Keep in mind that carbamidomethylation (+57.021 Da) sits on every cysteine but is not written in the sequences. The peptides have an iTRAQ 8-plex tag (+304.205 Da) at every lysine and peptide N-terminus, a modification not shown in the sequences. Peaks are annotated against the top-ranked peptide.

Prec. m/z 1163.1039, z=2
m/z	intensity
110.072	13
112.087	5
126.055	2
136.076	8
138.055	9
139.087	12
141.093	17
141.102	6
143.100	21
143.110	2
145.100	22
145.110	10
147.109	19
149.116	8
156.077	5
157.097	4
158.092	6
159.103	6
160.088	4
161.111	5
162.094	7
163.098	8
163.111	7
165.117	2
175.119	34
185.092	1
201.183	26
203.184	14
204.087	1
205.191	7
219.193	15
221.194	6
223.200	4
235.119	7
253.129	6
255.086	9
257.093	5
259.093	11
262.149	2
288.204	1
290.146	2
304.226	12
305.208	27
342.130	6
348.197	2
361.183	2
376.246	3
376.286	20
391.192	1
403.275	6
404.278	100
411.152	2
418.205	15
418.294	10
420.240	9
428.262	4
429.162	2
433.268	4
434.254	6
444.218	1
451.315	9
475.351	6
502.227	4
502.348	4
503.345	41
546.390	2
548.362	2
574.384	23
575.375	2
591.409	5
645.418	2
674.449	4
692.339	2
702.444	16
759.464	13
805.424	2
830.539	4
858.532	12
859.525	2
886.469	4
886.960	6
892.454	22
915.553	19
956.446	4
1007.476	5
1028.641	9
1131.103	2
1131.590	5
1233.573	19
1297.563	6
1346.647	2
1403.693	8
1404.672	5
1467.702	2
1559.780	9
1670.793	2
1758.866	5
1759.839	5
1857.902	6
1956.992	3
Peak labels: y1 +R at 175.119; y2 +D at 290.146; y3 +A at 361.183; y8 at 956.446; y11 +PED at 1297.563; y13 +GI at 1467.702; b1 +V at 404.278; b2 +V at 503.345; b3 +A at 574.384; b4 +Q at 702.444; b5 +G at 759.464; b6 +V at 858.532; b7 +G at 915.553; b8 +I at 1028.641; y1-NH3 at 158.092; y4-CH4SO at 444.218; y8-CH4SO at 892.454; y9-CH4SO at 1007.476; y11-CH4SO at 1233.573; y12-CH4SO at 1346.647; y17-CH4SO at 1758.866; a1 at 376.286; a2 at 475.351; a3 at 546.390; a4 at 674.449; a6 at 830.539; prec-CH4SO++ at 1131.103; internal-PED at 342.130; internal-PEDS at 429.162; immonium R-NH3 at 112.087
Proposed peptides:
1. VVAQGVGIPEDSIFTM[Oxidation]ADR (almost certain, 99%)
Chemical formula: C94[13C]7H165N26[15N]O33S
Theoretical neutral mass: 2324.1989 Da
Matched intensity: 44%
Backbone bonds with an ion: 12 of 18
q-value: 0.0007
From protein: Protein AMBP (AMBP, P02760)
Protein positions: 167-185
Precursor neutral mass: 2324.193 Da
Residues the ladder does not order: P9-D11, S12-M16

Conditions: The sample is from Homo sapiens. Recorded for this sample: material: uterosacral ligament connective tissue. The enzyme used for digestion was trypsin. Tandem mass spectra were obtained on Q Exactive.